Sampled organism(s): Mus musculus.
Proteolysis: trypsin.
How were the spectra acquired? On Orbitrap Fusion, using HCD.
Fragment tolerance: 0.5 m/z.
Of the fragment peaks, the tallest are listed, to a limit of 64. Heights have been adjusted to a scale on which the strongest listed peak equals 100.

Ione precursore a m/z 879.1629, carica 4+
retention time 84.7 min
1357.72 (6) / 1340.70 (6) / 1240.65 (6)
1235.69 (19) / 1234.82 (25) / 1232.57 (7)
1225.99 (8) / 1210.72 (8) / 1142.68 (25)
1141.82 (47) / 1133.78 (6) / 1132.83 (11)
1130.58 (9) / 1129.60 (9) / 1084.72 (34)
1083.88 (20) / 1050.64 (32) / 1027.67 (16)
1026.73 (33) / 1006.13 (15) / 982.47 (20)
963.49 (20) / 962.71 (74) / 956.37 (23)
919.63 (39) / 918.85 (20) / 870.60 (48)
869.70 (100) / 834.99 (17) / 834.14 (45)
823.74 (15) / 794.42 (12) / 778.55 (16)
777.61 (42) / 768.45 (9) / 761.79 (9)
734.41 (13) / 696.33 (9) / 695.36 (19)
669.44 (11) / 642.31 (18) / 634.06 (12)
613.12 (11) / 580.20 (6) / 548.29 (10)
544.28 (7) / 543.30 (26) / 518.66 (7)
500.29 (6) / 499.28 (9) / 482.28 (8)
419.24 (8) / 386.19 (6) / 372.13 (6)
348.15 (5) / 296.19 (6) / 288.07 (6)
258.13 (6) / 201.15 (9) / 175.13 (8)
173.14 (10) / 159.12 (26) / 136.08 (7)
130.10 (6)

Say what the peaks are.
- W immonium, 159.12
- a2, 173.14
- y1, 175.13
- b2, 201.15
- b3-H2O, 296.19
- b5-NH3, 482.28
- b5, 499.28
- y5, 543.30
- y5 M+1, 544.28
- y16^3+, 580.20
- y17^3+, 613.12
- y11^2+, 634.06
- y18^3+, 642.31
- y12^2+, 669.44
- y14^2+, 777.61
- y23^3+, 823.74
- y15^2+, 834.14
- y16^2+, 869.70
- y17^2+, 918.85
- y18^2+, 962.71
- y28^3+, 1006.13
- y20^2+, 1026.73
- y21^2+, 1083.88
- y10, 1129.60
- y22^2+, 1141.82
- b11, 1232.57
- y23^2+, 1234.82

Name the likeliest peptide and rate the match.
LSLGQSCLDEWDDGASVALSEAHSQFSHPSLAR [secure, 99%]

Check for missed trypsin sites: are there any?
No missed sites.

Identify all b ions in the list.
b2, b5 and b11.